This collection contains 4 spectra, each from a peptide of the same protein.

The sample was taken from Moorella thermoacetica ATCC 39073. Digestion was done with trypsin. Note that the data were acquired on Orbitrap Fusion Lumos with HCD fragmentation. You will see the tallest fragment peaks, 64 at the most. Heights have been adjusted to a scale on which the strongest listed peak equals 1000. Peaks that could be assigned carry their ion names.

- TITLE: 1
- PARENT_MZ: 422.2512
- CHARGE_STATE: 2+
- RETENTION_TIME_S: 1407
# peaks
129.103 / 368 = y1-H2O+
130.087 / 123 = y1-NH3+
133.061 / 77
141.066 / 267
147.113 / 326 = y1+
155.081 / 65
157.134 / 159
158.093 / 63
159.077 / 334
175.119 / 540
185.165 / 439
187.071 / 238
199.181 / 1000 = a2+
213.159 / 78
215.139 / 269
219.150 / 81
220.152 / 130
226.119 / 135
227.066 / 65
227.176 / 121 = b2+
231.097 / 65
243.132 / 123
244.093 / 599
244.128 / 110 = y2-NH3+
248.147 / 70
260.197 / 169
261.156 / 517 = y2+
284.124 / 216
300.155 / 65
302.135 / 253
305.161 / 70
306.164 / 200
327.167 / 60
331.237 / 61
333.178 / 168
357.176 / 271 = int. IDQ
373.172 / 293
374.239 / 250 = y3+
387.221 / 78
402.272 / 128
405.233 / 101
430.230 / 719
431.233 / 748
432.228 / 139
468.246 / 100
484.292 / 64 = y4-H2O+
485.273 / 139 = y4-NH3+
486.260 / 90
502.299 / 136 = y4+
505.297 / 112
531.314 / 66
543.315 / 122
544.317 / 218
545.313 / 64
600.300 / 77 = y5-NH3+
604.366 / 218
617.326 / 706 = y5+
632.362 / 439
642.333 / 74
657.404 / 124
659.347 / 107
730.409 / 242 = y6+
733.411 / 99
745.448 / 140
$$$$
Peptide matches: {"LIDQLNK": "99%"}
Further peaks fit a co-eluting peptide: VLTEAAIK/2 at m/z 422.76, with 213.159 -> b2+; 260.197 -> y2+; 331.237 -> y3+; 402.272 -> y4+; 531.314 -> y5+; 632.362 -> y6+; 745.448 -> y7+

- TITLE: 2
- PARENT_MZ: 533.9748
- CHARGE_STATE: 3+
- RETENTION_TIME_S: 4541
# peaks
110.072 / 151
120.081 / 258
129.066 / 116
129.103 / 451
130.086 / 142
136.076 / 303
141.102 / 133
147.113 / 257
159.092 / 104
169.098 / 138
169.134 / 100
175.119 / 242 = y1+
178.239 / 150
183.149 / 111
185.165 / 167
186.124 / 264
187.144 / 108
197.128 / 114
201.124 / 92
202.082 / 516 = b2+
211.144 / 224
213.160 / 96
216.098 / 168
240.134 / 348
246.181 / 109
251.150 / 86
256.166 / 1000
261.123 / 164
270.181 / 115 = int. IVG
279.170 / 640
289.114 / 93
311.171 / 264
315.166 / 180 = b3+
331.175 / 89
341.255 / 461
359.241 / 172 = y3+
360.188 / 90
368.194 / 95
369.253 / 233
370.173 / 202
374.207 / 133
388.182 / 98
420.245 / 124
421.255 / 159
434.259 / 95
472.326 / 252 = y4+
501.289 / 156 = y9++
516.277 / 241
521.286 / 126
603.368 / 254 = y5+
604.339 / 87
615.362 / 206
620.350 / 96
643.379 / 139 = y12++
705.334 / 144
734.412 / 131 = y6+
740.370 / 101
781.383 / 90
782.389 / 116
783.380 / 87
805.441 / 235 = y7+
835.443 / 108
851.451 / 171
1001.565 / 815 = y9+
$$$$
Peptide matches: {"SNIVGKPVAMMLLAR": "99%"}
Further peaks fit a co-eluting peptide: HGGIVGVFGYGGGVIGR/3 at m/z 534.62, with 521.286 -> b6+; 615.362 -> y7+; 620.350 -> b7+; 835.443 -> y9+

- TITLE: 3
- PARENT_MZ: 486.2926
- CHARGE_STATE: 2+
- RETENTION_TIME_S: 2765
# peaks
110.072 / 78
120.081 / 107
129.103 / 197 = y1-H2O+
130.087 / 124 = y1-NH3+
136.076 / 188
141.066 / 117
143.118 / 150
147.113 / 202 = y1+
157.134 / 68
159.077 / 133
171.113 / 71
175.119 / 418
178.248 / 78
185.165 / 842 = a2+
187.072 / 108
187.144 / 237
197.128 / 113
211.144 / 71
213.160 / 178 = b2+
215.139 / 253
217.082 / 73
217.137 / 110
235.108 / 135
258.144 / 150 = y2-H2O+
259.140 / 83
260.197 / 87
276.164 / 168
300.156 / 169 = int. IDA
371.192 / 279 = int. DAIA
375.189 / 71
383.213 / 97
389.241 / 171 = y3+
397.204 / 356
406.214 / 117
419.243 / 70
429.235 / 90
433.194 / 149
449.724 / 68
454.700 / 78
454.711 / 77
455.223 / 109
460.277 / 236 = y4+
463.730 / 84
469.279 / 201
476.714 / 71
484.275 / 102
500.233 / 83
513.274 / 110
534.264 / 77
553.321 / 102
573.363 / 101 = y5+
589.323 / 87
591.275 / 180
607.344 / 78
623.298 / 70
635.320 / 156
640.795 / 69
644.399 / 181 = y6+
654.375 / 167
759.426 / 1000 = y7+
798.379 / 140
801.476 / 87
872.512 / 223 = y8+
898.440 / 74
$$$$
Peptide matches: {"VIDAIALEK": "99%"}

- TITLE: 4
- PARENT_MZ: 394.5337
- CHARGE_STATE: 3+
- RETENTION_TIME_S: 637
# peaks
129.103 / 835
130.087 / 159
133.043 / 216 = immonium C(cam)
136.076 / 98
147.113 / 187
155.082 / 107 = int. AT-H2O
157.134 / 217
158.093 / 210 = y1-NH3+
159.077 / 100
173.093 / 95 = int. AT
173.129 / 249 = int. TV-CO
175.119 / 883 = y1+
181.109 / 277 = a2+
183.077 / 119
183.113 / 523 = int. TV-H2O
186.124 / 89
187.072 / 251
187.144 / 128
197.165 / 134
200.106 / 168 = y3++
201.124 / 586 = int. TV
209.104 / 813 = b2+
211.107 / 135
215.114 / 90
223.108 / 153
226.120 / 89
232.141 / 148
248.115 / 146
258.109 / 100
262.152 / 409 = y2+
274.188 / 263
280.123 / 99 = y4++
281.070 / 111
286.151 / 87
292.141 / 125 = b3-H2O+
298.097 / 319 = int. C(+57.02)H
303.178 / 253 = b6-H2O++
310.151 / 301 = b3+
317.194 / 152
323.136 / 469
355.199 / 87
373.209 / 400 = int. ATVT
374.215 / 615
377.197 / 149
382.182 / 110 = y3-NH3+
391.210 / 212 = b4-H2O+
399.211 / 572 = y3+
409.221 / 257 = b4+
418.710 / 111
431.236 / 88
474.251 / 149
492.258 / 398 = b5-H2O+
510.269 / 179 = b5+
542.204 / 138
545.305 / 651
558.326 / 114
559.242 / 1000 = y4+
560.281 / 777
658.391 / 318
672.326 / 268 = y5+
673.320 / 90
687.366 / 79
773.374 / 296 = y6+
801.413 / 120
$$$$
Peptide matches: {"HATVTIC(+57.02)HSR": "99%"}

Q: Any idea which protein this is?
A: Bifunctional protein FolD (folD, Q2RIB4).

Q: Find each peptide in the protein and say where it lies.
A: LIDQLNK (81-87), VIDAIALEK (109-117), SNIVGKPVAMMLLAR (167-181), HATVTICHSR (182-191).

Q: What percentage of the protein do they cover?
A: The protein has 280 residues and they cover 41 of them (15%).